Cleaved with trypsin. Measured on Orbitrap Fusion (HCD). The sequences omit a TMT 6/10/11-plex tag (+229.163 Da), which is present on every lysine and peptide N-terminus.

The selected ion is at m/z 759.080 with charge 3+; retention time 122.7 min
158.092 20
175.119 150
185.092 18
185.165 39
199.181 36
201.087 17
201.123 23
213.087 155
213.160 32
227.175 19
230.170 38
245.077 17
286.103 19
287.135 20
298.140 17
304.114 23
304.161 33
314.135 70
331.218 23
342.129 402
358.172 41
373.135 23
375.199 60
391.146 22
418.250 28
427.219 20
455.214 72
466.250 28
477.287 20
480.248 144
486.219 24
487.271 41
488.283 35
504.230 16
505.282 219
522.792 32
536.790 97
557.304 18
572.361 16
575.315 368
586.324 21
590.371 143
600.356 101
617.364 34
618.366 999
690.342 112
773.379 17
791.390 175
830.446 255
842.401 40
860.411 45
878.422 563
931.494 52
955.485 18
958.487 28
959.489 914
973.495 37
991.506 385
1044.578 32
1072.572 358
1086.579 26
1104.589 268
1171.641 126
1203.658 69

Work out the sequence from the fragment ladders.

Precursor: m/z 759.080; charge: 3+; neutral mass: 2274.218 Da.

y series (read from the C-terminus; start 19.018, water plus a proton):
y1 175.119: +156.101 = R
y2 304.161: +129.042 = E
y3 375.199: +71.038 = A
y4 488.283: +113.084 = L/I
y5 575.315: +87.032 = S
y6 690.342: +115.027 = D
y7 791.390: +101.048 = T
y8 878.422: +87.032 = S
y9 991.506: +113.084 = L/I
y10 1104.589: +113.083 = L/I
y11 1203.658: +99.069 = V
MH+ - last y ion: 1071.57 = a stretch of undetermined residues

The b series is read from the N-terminus and starts from a proton (1.007):
b1 331.218: +330.211 = T with the terminal +229.16
b2 418.250: +87.032 = S
b3 505.282: +87.032 = S
b4 618.366: +113.084 = L/I
b6 830.446: +212.080 = a gap, perhaps D + P
b7 959.489: +129.043 = E
b8 1072.572: +113.083 = L/I
b9 1171.641: +99.069 = V

Partial sequence: TSSL[212.080 Da]ELVLLSTDSLAER. Any L could be I.

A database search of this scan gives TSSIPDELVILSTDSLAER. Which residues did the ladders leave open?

Gap 212.080 -> PD (212.080)
Total: 2274.216 Da calculated, 2274.218 Da from the precursor.

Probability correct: 0.99
Peaks accounted for: 175.119 = y1 | 304.161 = y2 | 375.199 = y3 | 488.283 = y4 | 575.315 = y5 | 690.342 = y6 | 791.390 = y7 | 878.422 = y8 | 991.506 = y9 | 1104.589 = y10 | 1203.658 = y11 | 331.218 = b1 | 418.250 = b2 | 505.282 = b3 | 618.366 = b4 | 830.446 = b6 | 959.489 = b7 | 1072.572 = b8 | 1171.641 = b9 | 158.092 = y1-NH3 | 287.135 = y2-NH3 | 358.172 = y3-NH3 | 557.304 = y5-H2O | 773.379 = y7-H2O | 860.411 = y8-H2O | 973.495 = y9-H2O | 1086.579 = y10-H2O | 487.271 = b3-H2O | 600.356 = b4-H2O | 477.287 = a3 | 590.371 = a4 | 931.494 = a7 | 1044.578 = a8 | 185.092 = internal-PD-CO | 185.165 = internal-LV-CO | 199.181 = internal-IL-CO | 201.087 = internal-AE | 201.123 = internal-SI | 213.087 = internal-PD | 213.160 = internal-LV | 227.175 = internal-IL | 245.077 = internal-DE | 286.103 = internal-STD-H2O | 304.114 = internal-STD | 342.129 = internal-PDE | 391.146 = internal-STDS | 455.214 = internal-IPDE | 230.170 = tag ion